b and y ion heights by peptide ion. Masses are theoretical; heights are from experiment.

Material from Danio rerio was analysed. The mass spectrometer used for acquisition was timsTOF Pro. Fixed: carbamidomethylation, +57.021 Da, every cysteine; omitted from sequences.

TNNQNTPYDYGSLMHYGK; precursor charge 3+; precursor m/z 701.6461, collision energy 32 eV
(216.10 300) = b2
(330.14 420) = b3
(367.20 969) = y3
(374.69 470) = y6^2
(418.21 130) = y7^2
(446.72 549) = y8^2
(458.20 649) = b4
(504.26 340) = y4
(528.25 609) = y9^2
(572.24 450) = b5
(585.77 629) = y10^2
(635.30 500) = y5
(667.30 380) = y11^2
(673.29 999) = b6
(715.82 599) = y12^2
(748.38 809) = y6
(766.35 699) = y13^2
(770.34 90) = b7
(823.37 460) = y14^2
(835.41 430) = y7
(887.40 430) = y15^2
(892.43 889) = y8
(944.42 420) = y16^2
(950.40 629) = b16^2
(1001.44 330) = y17^2
(1048.43 470) = b9
(1055.50 460) = y9
(1170.52 210) = y10

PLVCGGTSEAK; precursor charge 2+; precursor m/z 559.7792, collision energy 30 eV
(211.14 583) = b2
(218.15 375) = y2
(310.21 391) = b3
(434.22 733) = y4
(470.24 83) = b4
(535.27 83) = y5
(584.29 375) = b6
(592.29 433) = y6
(649.32 999) = y7
(685.33 316) = b7
(772.37 316) = b8
(809.35 791) = y8
(901.41 358) = b9
(908.41 350) = y9
(1021.50 183) = y10

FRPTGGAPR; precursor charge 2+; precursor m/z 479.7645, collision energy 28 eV
(272.17 162) = y2
(304.18 171) = b2
(343.21 142) = y3
(400.23 162) = y4
(401.23 75) = b3
(457.25 387) = y5
(502.28 320) = b4
(558.30 445) = y6
(559.30 112) = b5
(616.32 375) = b6
(655.35 999) = y7
(687.36 308) = b7
(784.41 221) = b8